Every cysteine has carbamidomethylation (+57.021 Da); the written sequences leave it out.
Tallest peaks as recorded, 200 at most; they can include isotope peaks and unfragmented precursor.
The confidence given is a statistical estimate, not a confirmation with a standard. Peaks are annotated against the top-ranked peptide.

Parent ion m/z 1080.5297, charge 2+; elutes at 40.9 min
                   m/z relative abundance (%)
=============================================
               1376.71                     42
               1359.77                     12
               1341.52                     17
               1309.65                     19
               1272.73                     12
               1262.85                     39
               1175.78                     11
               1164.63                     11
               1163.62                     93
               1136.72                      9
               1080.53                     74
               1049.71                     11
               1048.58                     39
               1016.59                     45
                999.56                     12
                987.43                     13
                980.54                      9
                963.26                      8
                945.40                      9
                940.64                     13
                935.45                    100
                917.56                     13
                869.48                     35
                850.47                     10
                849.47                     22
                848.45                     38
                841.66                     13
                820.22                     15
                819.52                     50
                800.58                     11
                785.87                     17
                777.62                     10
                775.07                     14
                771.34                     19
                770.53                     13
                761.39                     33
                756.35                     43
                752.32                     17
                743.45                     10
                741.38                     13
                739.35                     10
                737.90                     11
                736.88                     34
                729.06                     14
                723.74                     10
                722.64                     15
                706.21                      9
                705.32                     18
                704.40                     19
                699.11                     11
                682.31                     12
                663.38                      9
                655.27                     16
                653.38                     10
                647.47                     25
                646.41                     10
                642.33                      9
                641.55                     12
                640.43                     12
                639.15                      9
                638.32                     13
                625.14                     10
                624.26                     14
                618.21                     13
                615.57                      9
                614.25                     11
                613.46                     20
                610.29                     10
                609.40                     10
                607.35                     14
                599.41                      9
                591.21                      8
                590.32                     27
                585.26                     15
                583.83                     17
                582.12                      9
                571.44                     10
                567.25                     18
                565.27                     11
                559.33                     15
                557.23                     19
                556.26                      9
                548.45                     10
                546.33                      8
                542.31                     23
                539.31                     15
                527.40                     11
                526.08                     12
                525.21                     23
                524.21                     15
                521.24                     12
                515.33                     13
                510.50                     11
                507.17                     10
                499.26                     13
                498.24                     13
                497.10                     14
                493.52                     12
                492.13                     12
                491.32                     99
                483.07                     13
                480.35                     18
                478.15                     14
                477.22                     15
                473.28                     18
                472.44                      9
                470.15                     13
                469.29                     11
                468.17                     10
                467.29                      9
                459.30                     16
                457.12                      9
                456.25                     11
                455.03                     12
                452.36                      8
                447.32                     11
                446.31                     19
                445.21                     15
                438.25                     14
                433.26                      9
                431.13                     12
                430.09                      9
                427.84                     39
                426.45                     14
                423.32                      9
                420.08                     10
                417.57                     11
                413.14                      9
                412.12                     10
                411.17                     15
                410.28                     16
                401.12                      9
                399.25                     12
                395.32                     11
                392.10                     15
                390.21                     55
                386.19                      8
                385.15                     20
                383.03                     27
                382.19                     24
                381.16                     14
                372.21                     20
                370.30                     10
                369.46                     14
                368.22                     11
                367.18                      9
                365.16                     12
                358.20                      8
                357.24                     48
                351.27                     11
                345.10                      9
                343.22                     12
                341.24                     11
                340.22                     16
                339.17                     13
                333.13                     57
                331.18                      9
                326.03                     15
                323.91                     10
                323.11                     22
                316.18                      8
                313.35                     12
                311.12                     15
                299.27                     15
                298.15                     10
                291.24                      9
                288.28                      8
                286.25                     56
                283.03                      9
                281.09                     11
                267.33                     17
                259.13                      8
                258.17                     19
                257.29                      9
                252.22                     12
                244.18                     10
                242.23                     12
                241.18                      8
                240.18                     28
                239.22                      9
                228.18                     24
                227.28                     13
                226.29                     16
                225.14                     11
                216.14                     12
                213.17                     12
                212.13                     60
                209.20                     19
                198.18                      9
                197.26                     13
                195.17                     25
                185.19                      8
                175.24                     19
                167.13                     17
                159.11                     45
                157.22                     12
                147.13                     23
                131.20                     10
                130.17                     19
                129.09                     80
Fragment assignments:
147.13 y1 +K
333.13 y2 +W
390.21 y3 +G
491.32 y4 +T
590.32 y5 +V
647.47 y6 +G
704.40 y7 +G
761.39 y8 +G
848.45 y9 +S
935.45 y10 +S
1048.58 y11 +I
1163.62 y12 +D
1262.85 y13 +V
1376.71 y14 +N
228.18 b2 +VK
357.24 b3 +E
655.27 b6 +PNS
129.09 y1-18
372.21 y3-18
473.28 y4-18
743.45 y8-18
340.22 b3-17
638.32 b6-17
980.54 b9-17
159.11 imm. W
358.20 b3 iso1
492.13 y4 iso1
591.21 y5 iso1
849.47 y9 iso1
1049.71 y11 iso1
1164.63 y12 iso1
Candidate sequences:
1. VKEPNSENVDISSGGGVTGWK, probability 99%
Formula: C92H146N26O34
Precursor error: -2.1 ppm
Explained intensity: 30%
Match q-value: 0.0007
Organism: Homo sapiens
Neutral mass: 2159.045 Da
Specificity: one end was not made by the enzyme
Residues whose order the peaks leave open: V1-K2, P4-S6

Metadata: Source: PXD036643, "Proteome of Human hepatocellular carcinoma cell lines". Origin (species): Homo sapiens. Experimental condition: run type: fraction series; strain: HCCLM3; material: cultured cells; health: hepatocellular carcinoma; medium: DMEM with 10% fetal bovine serum; extract: whole-cell lysate tryptic peptides, high-pH reversed-phase fractionated; fraction: 3. Protease used: trypsin. Tandem mass spectra were obtained on Q Exactive HF by means of HCD fragmentation. Fragments were measured at unit resolution, so match them within 0.5 m/z.